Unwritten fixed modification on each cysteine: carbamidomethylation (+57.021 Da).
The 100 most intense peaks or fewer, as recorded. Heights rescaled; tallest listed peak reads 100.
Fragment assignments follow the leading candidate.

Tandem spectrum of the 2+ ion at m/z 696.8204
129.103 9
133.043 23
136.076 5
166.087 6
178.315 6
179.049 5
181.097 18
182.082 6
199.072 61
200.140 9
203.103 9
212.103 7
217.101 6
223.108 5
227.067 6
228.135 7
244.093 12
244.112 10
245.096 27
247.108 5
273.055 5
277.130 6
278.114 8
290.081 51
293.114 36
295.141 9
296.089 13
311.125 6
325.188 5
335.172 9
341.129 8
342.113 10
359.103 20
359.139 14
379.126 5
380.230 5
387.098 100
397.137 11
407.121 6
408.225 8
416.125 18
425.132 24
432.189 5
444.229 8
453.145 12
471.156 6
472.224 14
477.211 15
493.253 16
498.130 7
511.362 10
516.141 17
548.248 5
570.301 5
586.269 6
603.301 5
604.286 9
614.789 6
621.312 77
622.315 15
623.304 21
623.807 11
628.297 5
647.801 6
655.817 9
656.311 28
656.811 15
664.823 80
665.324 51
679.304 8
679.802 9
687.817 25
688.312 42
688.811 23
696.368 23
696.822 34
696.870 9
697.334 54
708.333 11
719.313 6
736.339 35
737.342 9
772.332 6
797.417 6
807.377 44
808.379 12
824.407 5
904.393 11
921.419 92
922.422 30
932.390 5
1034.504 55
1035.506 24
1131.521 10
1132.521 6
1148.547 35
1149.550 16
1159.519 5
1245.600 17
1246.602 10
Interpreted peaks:
| m/z | ion |
|---|---|
| 166.087 | y1+ |
| 181.097 | b2-CH4SO+ |
| 200.140 | internal NL-CO |
| 212.103 | internal PN |
| 217.101 | a2+ |
| 223.108 | y2+ |
| 228.135 | internal NL |
| 244.093 | internal DQ |
| 245.096 | b2+ |
| 295.141 | b3-CH4SO+ |
| 325.188 | internal PNL |
| 341.129 | b3-H2O+ |
| 342.113 | b3-NH3+ |
| 359.139 | b3+ |
| 408.225 | b4-CH4SO+ |
| 444.229 | a4+ |
| 472.224 | b4+ |
| 493.253 | y4+ |
| 586.269 | b5+ |
| 604.286 | y5-NH3+ |
| 614.789 | y11-NH3++ |
| 621.312 | y5+ |
| 622.315 | y5+ isotope |
| 623.304 | y11++ |
| 623.807 | y11++ isotope |
| 664.823 | precursor-CH4SO++ |
| 665.324 | precursor-CH4SO++ isotope |
| 687.817 | precursor-H2O++ |
| 688.312 | precursor-NH3++ |
| 688.811 | precursor-NH3++ isotope |
| 696.822 | precursor++ |
| 708.333 | b7-CH4SO+ |
| 719.313 | y6-NH3+ |
| 736.339 | y6+ |
| 737.342 | y6+ isotope |
| 772.332 | b7+ |
| 807.377 | y7+ |
| 808.379 | y7+ isotope |
| 904.393 | y8-NH3+ |
| 921.419 | y8+ |
| 922.422 | y8+ isotope |
| 1034.504 | y9+ |
| 1035.506 | y9+ isotope |
| 1131.521 | y10-NH3+ |
| 1132.521 | y10-NH3+ isotope |
| 1148.547 | y10+ |
| 1149.550 | y10+ isotope |
| 1245.600 | y11+ |
| 1246.602 | y11+ isotope |
Likeliest peptide: M(ox)PNLNADQRNGF (99%)
PTMs: oxidation on M1 | Theoretical neutral mass: 1391.6252 Da | Mass error: +0.8 ppm | Share of listed intensity explained: 58% | Bonds covered: 10 of 11 | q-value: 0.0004 | Neutral mass: 1391.626 Da | Termini: one end was not made by the enzyme

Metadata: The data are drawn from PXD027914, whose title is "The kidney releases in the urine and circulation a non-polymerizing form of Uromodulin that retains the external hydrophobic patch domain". Sample organism: Homo sapiens. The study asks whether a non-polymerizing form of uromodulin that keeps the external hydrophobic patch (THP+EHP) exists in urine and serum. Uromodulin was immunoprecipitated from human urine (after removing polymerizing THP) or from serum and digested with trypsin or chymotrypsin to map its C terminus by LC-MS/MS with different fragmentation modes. Recorded for this sample: method: Orbitrap Fusion Lumos, chymotrypsin digest, EThcD. The proteins had been digested by chymotrypsin. The method of fragmentation was HCD.